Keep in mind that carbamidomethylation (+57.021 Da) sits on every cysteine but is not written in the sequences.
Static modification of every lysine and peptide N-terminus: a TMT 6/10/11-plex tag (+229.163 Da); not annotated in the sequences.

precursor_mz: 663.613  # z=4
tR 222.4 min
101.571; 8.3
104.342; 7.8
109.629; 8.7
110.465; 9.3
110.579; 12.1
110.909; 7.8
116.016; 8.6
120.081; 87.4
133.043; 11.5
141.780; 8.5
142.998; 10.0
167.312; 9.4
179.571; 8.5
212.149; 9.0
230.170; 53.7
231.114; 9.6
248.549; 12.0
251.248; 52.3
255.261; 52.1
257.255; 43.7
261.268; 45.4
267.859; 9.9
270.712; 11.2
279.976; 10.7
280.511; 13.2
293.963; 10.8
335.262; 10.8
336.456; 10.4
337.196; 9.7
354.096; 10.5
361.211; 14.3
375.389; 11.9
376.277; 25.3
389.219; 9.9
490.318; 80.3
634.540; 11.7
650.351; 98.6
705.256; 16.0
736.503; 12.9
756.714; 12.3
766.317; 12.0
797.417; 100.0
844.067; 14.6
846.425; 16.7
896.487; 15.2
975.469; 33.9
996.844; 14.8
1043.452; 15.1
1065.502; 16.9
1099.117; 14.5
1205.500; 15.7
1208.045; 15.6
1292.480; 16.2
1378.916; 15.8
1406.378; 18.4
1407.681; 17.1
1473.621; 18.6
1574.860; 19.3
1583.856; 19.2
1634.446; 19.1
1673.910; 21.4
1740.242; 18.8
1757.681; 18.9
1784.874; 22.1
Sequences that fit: {"MLQEDELRDAVLLVFCNK": "probable, 90%"}
Formula: C111[13C]8H197N27[15N]2O34S2; Calculated mass: 2650.4228 Da; Share of listed intensity explained: 39%; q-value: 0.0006; Protein: ADP-ribosylation factor (MGAL_10B071477, A0A8B6D2T4); Residues: 110-127; Taxon: Mytilus galloprovincialis
Labelled peaks: 120.081 (Imm-F); 133.043 (Imm-C(cam)); 230.170 (whole tag); 361.211 (b1); 376.277 (y1); 490.318 (y2); 650.351 (y3); 797.417 (y4); 846.425 (b5); 896.487 (y5); 975.469 (b6)

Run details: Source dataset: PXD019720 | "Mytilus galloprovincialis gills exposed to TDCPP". The biological source of the sample is Mytilus galloprovincialis. The sample: run type: fraction series; material: gills; mixed conditions: control, solvent control (acetone) and TDCPP 10 µg/L at 7 and 28 days; extract: high pH reversed-phase peptide fraction; fraction: fraction 6. The peptides come from proteins digested with trypsin. Instrument = LTQ Orbitrap Elite.